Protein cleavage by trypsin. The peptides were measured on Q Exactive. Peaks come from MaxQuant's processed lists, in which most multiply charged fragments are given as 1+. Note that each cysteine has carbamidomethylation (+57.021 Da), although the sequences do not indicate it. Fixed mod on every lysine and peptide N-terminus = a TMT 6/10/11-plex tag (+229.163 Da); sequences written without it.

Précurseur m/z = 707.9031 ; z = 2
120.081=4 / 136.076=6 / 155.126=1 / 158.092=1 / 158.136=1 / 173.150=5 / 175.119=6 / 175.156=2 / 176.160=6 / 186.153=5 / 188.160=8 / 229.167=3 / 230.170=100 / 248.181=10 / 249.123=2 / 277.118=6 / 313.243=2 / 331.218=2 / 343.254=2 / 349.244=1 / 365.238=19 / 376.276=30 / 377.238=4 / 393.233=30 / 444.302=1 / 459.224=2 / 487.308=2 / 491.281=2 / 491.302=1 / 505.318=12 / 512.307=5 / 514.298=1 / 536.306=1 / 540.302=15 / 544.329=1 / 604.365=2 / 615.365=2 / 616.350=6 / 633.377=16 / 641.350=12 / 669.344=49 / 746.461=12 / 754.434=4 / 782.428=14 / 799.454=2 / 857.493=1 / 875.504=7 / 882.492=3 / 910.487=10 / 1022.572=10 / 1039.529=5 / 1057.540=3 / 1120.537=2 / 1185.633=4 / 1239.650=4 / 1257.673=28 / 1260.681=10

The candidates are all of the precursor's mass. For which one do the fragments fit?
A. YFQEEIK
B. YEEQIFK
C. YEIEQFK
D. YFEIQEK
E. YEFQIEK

Option D, YFEIQEK. Series b and y, matched ions: 6 for A, 4 for B, 4 for C, 12 for D and 8 for E.

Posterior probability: 99%
Explained peaks:
- 120.081: imm F
- 136.076: imm Y
- 230.170: cleaved tag
- 249.123: internal-FE-CO
- 277.118: internal-FE
- 365.238: a1+
- 376.276: y1+
- 393.233: b1+
- 487.308: y2-H2O+
- 505.318: y2+
- 512.307: a2+
- 540.302: b2+
- 615.365: y3-H2O+
- 616.350: y3-NH3+
- 633.377: y3+
- 641.350: a3+
- 669.344: b3+
- 746.461: y4+
- 754.434: a4+
- 782.428: b4+
- 857.493: y5-H2O+
- 875.504: y5+
- 882.492: a5+
- 910.487: b5+
- 1022.572: y6+
- 1039.529: b6+